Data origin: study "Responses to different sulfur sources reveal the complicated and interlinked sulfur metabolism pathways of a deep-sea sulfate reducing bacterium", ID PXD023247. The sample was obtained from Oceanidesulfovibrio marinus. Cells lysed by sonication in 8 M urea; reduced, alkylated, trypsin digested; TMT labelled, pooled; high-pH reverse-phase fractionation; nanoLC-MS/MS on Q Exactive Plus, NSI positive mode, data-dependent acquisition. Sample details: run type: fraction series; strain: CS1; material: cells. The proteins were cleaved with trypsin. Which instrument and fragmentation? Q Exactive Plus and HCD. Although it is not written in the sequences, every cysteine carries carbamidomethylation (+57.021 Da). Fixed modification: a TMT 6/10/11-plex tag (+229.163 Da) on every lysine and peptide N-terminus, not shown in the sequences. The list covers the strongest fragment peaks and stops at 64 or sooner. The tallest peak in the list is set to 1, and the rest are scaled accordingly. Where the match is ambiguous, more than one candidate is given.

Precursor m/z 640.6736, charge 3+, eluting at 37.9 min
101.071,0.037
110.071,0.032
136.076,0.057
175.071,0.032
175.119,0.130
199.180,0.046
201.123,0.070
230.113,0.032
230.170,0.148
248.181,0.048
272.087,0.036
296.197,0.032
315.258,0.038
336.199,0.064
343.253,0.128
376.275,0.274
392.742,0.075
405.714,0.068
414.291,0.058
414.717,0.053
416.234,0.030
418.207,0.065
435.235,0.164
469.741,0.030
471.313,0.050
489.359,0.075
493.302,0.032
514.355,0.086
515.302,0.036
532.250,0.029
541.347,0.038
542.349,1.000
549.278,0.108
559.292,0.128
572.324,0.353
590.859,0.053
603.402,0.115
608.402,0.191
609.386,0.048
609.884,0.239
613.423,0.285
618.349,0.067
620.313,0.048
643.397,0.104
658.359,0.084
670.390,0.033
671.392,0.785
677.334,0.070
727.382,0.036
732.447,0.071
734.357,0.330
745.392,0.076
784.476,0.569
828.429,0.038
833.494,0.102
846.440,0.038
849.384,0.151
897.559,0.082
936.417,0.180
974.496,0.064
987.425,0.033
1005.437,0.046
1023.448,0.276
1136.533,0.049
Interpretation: GEVGVLLSSDGGANPYR (confident)
Mods: only the fixed ones
Theoretical neutral mass: 1918.9951 Da
Precursor error: +2.0 ppm
Explained intensity: 49%
Bonds covered: 14 of 16
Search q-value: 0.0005
Residues the ladder does not order: G1-E2, P15-Y16
Peak annotations:
- 671.392: b5
- 784.476: b6
- 572.324: b4
- 734.357: y7
- 1023.448: y10
- 936.417: y9
- 435.235: y3
- 849.384: y8
- 230.170: intact tag
- 175.119: y1
- 549.278: y4
- 643.397: a5
- 897.559: b7
- 201.123: LS internal
- 677.334: y6
- 418.207: y3-NH3
- 136.076: immonium Y
- 1136.533: y11
- 620.313: y5
- 1005.437: y10-H2O
- 515.302: b3
- 175.071: SS internal
- 416.234: b2
- 532.250: y4-NH3